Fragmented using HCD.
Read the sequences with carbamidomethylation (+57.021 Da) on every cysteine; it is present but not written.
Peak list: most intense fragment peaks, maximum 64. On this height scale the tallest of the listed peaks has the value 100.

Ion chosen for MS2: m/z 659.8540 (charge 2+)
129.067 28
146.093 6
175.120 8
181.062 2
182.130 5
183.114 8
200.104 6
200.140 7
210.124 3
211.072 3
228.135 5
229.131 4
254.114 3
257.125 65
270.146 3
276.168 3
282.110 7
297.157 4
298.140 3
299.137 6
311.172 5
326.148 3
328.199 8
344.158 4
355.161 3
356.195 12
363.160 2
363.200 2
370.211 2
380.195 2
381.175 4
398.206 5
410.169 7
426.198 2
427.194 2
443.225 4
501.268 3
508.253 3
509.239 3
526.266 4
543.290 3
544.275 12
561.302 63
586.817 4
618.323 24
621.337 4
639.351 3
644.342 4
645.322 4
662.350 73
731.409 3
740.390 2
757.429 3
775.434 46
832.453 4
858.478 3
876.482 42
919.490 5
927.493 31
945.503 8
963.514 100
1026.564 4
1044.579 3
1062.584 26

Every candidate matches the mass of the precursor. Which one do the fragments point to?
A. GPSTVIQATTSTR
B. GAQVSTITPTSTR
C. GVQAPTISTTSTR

Option: B; peptide: GAQVSTITPTSTR. Counting the matched b and y ions gives 3 for A, 14 for B and 5 for C.

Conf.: 99%
Assignments:
129.067 → b2
175.120 → y1
200.104 → internal AQ
200.140 → internal QV-CO
228.135 → internal QV
229.131 → a3
257.125 → b3
276.168 → y2
328.199 → a4
356.195 → b4
363.200 → y3
426.198 → b5-NH3
443.225 → b5
526.266 → b6-H2O
543.290 → y5-H2O
544.275 → b6
561.302 → y5
586.817 → y11-H2O^2
639.351 → b7-H2O
644.342 → y6-H2O
645.322 → y6-NH3
662.350 → y6
740.390 → b8-H2O
757.429 → y7-H2O
775.434 → y7
858.478 → y8-H2O
876.482 → y8
945.503 → y9-H2O
963.514 → y9
1044.579 → y10-H2O
1062.584 → y10